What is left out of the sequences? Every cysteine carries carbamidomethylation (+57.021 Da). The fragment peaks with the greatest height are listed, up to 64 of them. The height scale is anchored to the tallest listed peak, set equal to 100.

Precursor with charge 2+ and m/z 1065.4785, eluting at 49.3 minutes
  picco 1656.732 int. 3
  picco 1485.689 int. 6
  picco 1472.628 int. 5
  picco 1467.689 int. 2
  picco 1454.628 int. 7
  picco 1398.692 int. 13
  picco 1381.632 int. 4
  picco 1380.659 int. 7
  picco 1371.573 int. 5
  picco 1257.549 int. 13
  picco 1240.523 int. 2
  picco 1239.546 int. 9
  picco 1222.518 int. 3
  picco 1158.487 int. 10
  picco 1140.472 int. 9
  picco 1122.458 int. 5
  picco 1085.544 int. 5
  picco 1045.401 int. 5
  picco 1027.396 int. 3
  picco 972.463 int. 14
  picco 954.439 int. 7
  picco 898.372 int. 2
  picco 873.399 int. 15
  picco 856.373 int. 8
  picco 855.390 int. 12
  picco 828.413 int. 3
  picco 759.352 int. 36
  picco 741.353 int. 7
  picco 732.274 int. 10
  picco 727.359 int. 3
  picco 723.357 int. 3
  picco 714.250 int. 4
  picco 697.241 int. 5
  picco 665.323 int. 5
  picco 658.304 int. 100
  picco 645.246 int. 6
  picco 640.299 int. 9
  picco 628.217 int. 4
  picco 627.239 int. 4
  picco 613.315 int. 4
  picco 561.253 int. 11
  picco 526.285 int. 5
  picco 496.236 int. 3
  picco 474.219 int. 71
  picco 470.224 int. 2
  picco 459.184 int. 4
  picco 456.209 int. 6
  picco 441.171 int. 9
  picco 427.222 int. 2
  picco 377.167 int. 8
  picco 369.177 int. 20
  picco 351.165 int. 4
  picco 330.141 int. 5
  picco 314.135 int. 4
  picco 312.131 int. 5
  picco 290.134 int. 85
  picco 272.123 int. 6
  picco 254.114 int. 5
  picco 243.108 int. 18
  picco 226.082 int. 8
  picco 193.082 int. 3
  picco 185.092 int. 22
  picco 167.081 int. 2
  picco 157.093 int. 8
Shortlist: {"NQSEGESPDTLVNTPSPSPSS": "99%"}
PTMs: none; Formula: C86H136N24O39; Calculated mass: 2128.9397 Da; Precursor error: +1.3 ppm; Bond coverage: 15 of 20; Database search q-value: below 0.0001; Protein's organism: Sordaria macrospora
Marked peaks: 193.082 [y2 +SS]; 290.134 [y3 +P]; 377.167 [y4 +S]; 474.219 [y5 +P]; 561.253 [y6 +S]; 658.304 [y7 +P]; 759.352 [y8 +T]; 873.399 [y9 +N]; 972.463 [y10 +V]; 1085.544 [y11 +L]; 1398.692 [y14 +PDT]; 1485.689 [y15 +S]; 243.108 [b2 +NQ]; 330.141 [b3 +S]; 459.184 [b4 +E]; 645.246 [b6 +GE]; 732.274 [b7 +S]; 1045.401 [b10 +PDT]; 1158.487 [b11 +L]; 1257.549 [b12 +V]; 1472.628 [b14 +NT]; 1656.732 [b16 +PS]; 272.123 [y3-H2O]; 456.209 [y5-H2O]; 640.299 [y7-H2O]; 741.353 [y8-H2O]; 855.390 [y9-H2O]; 856.373 [y9-NH3]; 954.439 [y10-H2O]; 1380.659 [y14-H2O]; 1381.632 [y14-NH3]; 1467.689 [y15-H2O]; 226.082 [b2-NH3]; 312.131 [b3-H2O]; 441.171 [b4-H2O]; 627.239 [b6-H2O]; 628.217 [b6-NH3]; 1027.396 [b10-H2O]; 1140.472 [b11-H2O]; 1239.546 [b12-H2O]; 1240.523 [b12-NH3]; 1454.628 [b14-H2O]; 167.081 [internal-SP-H2O]; 185.092 [internal-SP]; 314.135 [internal-ESP]; 369.177 [internal-PSPS]; 526.285 [internal-PDTLV]

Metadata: The sample was sourced from Sordaria macrospora. Recorded for this sample: strain: R19027 (wild type); genotype: wild type; genome: PRJNA391581; material: mycelium; time: 7 days; medium: BMM liquid medium; method: trypsin digestion, pH 8. Digestion enzyme: trypsin.